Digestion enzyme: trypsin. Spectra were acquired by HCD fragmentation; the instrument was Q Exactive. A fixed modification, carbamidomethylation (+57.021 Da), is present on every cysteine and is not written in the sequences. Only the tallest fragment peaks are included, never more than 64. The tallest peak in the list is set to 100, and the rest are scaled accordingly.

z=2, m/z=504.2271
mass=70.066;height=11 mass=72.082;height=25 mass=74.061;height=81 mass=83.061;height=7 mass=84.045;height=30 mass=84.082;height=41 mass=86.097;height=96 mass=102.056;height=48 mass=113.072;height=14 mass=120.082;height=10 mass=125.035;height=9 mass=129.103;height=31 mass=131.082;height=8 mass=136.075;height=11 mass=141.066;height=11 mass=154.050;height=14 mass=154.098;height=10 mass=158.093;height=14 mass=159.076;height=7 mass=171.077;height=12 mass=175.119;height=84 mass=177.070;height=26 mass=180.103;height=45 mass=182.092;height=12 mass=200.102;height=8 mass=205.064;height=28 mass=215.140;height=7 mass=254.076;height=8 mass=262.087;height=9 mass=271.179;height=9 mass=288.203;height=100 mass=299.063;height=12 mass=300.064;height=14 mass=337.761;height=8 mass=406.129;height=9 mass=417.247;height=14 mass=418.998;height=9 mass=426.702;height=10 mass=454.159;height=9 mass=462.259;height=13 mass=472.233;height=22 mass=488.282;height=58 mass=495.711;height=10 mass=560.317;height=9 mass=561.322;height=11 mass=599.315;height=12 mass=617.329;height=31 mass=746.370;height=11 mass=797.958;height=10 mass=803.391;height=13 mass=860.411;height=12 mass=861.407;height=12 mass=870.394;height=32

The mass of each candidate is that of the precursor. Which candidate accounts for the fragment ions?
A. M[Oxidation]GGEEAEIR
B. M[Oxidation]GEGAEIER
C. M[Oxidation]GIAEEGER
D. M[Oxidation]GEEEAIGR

Option A, M[Oxidation]GGEEAEIR.

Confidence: 0.99
Fragment annotation:
175.119 y1 +R
288.203 y2 +I
417.247 y3 +E
488.282 y4 +A
617.329 y5 +E
746.370 y6 +E
803.391 y7 +G
860.411 y8 +G
205.064 b2 +M[Oxidation]G
262.087 b3 +G
158.093 y1-17
271.179 y2-17
599.315 y5-18
141.066 b2-64
177.070 a2
495.711 precursor-17^2
84.045 immonium E-18
86.097 immonium L/I
102.056 immonium E
861.407 y8 isotope